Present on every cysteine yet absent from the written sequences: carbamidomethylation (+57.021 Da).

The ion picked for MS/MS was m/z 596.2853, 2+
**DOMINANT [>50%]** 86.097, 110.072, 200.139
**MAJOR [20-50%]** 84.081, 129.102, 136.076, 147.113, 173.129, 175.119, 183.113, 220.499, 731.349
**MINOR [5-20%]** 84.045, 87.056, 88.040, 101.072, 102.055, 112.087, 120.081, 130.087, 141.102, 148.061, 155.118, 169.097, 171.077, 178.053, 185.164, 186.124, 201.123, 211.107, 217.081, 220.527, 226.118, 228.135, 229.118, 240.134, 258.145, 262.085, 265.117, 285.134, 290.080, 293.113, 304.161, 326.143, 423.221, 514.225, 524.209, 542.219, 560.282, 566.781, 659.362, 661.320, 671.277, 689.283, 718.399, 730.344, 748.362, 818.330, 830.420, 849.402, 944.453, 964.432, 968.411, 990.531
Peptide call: NLDTSTHFEK - high
Calculated monoisotopic mass: 1190.5568 Da
Explained intensity: 60%
Bonds covered: 7 of 9
Source protein: N-alpha-acetyltransferase 15, NatA auxiliary subunit, putative (PF3D7_1244100, Q8I4Y9)
Location: 624-633
Assignments: y1 147.113, y3 423.221, y4 560.282, y5 661.320, y6 748.362, y7 849.402, y8 964.432, b2 228.135, y1-H2O 129.102, y1-NH3 130.087, y2-H2O 258.145, y6-H2O 730.344, y6-NH3 731.349, b2-NH3 211.107, b9-H2O^2 514.225, a1 87.056, a2 200.139, LD-CO internal 201.123, DT internal 217.081, LD internal 229.118, HF internal 285.134, STH internal 326.143, E-H2O immonium 84.045, K-NH3 immonium 84.081, L/I immonium 86.097, D immonium 88.040, E immonium 102.055, H immonium 110.072, F immonium 120.081

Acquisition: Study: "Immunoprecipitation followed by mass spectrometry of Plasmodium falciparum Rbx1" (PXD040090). Biological source: Plasmodium falciparum 3D7. The sample: genotype: episomal PfRbx1-myc expression; treatment: Myc-Trap immunoprecipitation; extract: anti-Myc immunoprecipitate eluate. Enzymatic digestion was performed using trypsin. Note that the data were acquired on Q Exactive HF with HCD fragmentation.